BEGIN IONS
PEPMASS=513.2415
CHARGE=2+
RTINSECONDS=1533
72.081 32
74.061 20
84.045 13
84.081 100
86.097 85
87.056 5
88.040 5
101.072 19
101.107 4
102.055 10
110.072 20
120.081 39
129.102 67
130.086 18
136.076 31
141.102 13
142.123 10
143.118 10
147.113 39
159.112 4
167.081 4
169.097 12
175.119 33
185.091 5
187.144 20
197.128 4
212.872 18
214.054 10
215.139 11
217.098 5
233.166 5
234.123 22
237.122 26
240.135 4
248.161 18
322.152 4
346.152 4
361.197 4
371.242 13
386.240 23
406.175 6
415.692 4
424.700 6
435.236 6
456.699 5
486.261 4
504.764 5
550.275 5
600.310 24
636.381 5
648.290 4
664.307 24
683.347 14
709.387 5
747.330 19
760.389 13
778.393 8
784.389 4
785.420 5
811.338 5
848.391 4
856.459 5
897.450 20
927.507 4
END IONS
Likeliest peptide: LTM(ox)NDLM(ox)R - confident
Theoretical neutral mass: 1024.4682 Da
Protein: EF-hand domain-containing protein (DPMN_031890, A0A9D4RIF1)
Precursor neutral mass: 1024.468 Da
Annotation: 175.119 = y1, 322.152 = y2, 435.236 = y3, 664.307 = y5, 811.338 = y6, 406.175 = y6^2, 456.699 = y7^2, 215.139 = b2, 371.242 = y3-CH4SO, 600.310 = y5-CH4SO, 848.391 = y7-CH4SO, 424.700 = y7-CH4SO^2, 197.128 = b2-H2O, 187.144 = a2, 74.061 = T immonium, 86.097 = L/I immonium, 87.056 = N immonium, 88.040 = D immonium

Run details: The biological material was derived from Dreissena polymorpha. Peptides were produced with trypsin as the protease. Which instrument? Q Exactive.